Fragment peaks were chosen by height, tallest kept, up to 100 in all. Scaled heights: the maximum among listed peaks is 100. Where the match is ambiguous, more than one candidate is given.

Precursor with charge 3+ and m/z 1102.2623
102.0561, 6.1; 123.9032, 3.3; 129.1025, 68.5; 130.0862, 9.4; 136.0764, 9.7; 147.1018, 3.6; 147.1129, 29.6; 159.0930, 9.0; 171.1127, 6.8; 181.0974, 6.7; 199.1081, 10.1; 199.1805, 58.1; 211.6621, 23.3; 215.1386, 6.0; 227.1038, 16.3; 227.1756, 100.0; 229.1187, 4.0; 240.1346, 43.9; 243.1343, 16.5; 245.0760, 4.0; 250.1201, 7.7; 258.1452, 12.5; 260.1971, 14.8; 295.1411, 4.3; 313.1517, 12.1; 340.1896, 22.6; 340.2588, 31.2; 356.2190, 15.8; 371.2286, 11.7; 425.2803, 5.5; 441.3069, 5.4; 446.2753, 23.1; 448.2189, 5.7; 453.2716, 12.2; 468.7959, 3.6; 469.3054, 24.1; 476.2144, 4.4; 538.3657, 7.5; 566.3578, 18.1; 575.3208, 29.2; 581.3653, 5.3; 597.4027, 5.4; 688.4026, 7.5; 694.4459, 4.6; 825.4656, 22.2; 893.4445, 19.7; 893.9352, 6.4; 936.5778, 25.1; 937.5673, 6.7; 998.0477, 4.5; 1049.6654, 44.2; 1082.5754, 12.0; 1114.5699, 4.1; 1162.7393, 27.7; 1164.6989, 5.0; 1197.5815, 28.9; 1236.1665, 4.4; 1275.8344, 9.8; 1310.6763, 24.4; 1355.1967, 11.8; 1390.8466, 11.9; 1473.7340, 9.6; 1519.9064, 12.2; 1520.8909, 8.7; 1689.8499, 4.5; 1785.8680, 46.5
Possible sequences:
* LLLEKPEILLLDEPTNYLDEQHIEWLK: 0.99
Modifications: none | Formula: C154H242N34O46 | Precursor mass error: +0.2 ppm | Backbone bonds with an ion: 21 of 26 | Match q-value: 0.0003 | Protein match: Uncharacterized ABC transporter ATP-binding protein YfmM (yfmM, O34512)
Annotated peaks:
| m/z | ion |
|---|---|
| 102.0561 | immonium E |
| 129.1025 | y1-H2O |
| 130.0862 | y1-NH3 |
| 136.0764 | immonium Y |
| 147.1129 | y1 |
| 159.0930 | immonium W |
| 171.1127 | internal PT-CO |
| 181.0974 | internal PT-H2O |
| 199.1081 | internal PT |
| 199.1805 | a2 |
| 215.1386 | internal LE-CO |
| 227.1038 | internal PE |
| 227.1756 | b2 |
| 229.1187 | internal LD |
| 240.1346 | internal EK-H2O |
| 243.1343 | internal LE |
| 245.0760 | internal DE |
| 258.1452 | internal EK |
| 260.1971 | y2 |
| 295.1411 | internal PTN-H2O |
| 313.1517 | internal PTN |
| 340.1896 | internal PEI |
| 340.2588 | b3 |
| 356.2190 | internal LLE |
| 371.2286 | internal LEK |
| 441.3069 | a4 |
| 446.2753 | y3 |
| 453.2716 | internal PEIL |
| 468.7959 | b8 2+ |
| 469.3054 | b4 |
| 476.2144 | internal PTNY |
| 566.3578 | internal PEILL |
| 575.3208 | y4 |
| 597.4027 | b5 |
| 688.4026 | y5 |
| 694.4459 | b6 |
| 825.4656 | y6 |
| 893.4445 | y14 2+ |
| 936.5778 | b8 |
| 998.0477 | b17 2+ |
| 1049.6654 | b9 |
| 1082.5754 | y8 |
| 1162.7393 | b10 |
| 1197.5815 | y9 |
| 1275.8344 | b11 |
| 1310.6763 | y10 |
| 1390.8466 | b12 |
| 1473.7340 | y11 |
| 1519.9064 | b13 |
| 1785.8680 | y14 |

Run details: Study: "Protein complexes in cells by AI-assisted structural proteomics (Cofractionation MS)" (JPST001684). The sample is from Bacillus subtilis subsp. subtilis str. 168. Sample details: strain: 168. The proteins were cleaved with trypsin. Spectra were acquired on Q Exactive.